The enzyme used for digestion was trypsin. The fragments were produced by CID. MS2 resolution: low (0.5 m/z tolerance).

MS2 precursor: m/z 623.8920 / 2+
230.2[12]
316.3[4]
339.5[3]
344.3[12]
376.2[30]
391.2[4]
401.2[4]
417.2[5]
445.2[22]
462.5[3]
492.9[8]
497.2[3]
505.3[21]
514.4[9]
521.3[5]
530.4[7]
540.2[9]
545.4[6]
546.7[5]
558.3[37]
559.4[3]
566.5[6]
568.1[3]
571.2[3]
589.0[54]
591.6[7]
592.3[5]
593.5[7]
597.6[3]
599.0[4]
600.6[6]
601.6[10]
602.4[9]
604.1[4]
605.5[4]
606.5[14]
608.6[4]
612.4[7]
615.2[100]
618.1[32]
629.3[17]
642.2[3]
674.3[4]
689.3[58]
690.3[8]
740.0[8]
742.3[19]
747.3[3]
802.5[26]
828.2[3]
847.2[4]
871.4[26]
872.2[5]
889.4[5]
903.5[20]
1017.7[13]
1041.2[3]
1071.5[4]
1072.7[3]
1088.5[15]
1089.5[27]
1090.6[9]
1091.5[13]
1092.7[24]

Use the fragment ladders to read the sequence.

Neutral precursor mass: 1245.769 Da, from m/z 623.8920 at charge 2+.

y series, read from the C-terminus, beginning at water plus a proton (19.018):
y1 376.2: +357.2 = K(+229.16)
y2 505.3: +129.1 = E
y4 689.3: +184.0 = a gap, perhaps A + L/I, or P + S
y5 802.5: +113.2 = L/I
y6 903.5: +101.0 = T
From the last y ion to the intact peptide (MH+): 343.3 = N with the terminal +229.16

b fragments, read from the N-terminus, starting with one proton (1.007):
b1 344.3: +343.3 = N with the terminal +229.16
b2 445.2: +100.9 = T
b3 558.3: +113.1 = L/I
b4 629.3: +71.0 = A
b5 742.3: +113.0 = L/I
b6 871.4: +129.1 = E
Subtract the last b ion from the whole peptide (MH+, less water): 357.4 = K(+229.16)

It matches [TMT6plex]-NTIALEK[TMT6plex], which is 1245.770 Da by calculation. Note that the steps do not separate L from I.

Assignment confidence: firm
Assignments: 316.3 is a1; 344.3 is b1; 376.2 is y1; 417.2 is a2; 445.2 is b2; 505.3 is y2; 530.4 is a3; 540.2 is b3-H2O; 558.3 is b3; 559.4 is b3 M+1; 612.4 is b4-NH3; 615.2 is precursor-H2O^2+; 629.3 is b4; 689.3 is y4; 690.3 is y4 M+1; 742.3 is b5; 802.5 is y5; 871.4 is b6; 872.2 is b6 M+1; 903.5 is y6